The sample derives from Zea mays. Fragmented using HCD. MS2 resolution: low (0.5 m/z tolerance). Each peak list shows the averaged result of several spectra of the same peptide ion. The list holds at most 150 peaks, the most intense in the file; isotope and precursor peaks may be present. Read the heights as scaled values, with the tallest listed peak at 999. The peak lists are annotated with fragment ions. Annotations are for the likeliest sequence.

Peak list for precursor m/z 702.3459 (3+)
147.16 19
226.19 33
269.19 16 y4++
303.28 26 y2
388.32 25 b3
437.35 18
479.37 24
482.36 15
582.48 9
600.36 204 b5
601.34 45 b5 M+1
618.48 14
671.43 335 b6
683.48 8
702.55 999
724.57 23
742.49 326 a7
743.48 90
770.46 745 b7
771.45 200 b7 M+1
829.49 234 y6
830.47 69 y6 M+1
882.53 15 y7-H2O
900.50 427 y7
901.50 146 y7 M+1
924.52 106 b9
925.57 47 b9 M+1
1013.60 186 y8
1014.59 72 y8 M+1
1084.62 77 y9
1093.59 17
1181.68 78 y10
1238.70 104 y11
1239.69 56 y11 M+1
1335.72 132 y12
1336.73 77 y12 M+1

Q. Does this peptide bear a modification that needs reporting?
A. Yes. Modification entry: carbamidomethylation on C1.

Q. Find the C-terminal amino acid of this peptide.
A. R, arginine.

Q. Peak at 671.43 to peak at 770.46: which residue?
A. Between the peaks lies a gap of 99.03, matching valine (V), for which the residue mass is 99.07.

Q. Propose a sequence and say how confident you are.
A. {"C(cam)RAPDAVPGPALAEYYAQR": "very strong, 99%"}

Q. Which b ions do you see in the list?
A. b3, b5, b6, b7 and b9.

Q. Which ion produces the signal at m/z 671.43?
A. The ion observed at m/z 671.43 is b6. It represents the first 6 residues (CRAPDA), charge 1+.

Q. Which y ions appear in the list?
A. y2, y4, y6, y7, y8, y9, y10, y11 and y12.